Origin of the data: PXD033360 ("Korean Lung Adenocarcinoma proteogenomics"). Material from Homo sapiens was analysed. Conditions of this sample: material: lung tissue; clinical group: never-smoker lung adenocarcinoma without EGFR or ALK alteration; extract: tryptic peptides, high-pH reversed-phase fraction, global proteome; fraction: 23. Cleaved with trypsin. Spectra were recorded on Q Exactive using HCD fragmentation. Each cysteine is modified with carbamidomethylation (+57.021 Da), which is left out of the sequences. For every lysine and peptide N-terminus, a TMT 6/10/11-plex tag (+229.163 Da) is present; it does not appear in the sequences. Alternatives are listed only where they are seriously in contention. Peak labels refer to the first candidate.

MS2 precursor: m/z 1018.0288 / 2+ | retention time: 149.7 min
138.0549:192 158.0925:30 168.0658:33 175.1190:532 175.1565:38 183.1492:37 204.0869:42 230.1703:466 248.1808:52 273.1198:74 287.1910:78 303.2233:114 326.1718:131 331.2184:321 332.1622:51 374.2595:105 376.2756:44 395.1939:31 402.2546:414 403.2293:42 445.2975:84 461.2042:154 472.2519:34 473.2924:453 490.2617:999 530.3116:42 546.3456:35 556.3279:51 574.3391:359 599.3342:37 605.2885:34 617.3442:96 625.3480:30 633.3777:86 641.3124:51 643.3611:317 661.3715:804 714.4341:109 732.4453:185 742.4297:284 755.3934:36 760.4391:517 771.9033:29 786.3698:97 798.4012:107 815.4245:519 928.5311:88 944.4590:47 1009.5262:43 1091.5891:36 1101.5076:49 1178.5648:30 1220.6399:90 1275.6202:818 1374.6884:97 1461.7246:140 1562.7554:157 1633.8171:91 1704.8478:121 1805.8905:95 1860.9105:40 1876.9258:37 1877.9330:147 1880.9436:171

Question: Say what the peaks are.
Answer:
y1 +R: 175.1190
y3 +LD: 403.2293
y4 +S: 490.2617
y5 +D: 605.2885
y7 +PL: 815.4245
y8 +E: 944.4590
y10 +AY: 1178.5648
y11 +P: 1275.6202
y12 +V: 1374.6884
y13 +S: 1461.7246
y14 +T: 1562.7554
y15 +A: 1633.8171
y16 +A: 1704.8478
b1 +T: 331.2184
b2 +A: 402.2546
b3 +A: 473.2924
b4 +T: 574.3391
b5 +S: 661.3715
b6 +V: 760.4391
b8 +PA: 928.5311
b9 +Y: 1091.5891
b10 +E: 1220.6399
y1-NH3: 158.0925
y2-NH3: 273.1198
y4-H2O: 472.2519
y7-NH3: 798.4012
b4-H2O: 556.3279
b5-H2O: 643.3611
b6-H2O: 742.4297
a1: 303.2233
a2: 374.2595
a3: 445.2975
a4: 546.3456
a5: 633.3777
a6: 732.4453
precursor-NH3++: 1009.5262
PLD internal: 326.1718
PAY internal: 332.1622
PAYE internal: 461.2042
PLDSLD internal: 641.3124
tag ion: 230.1703

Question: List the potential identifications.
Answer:
1. TAATSVPAYEPLDSLDR (0.99)

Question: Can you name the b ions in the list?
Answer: b1, b2, b3, b4, b5, b6, b8, b9 and b10.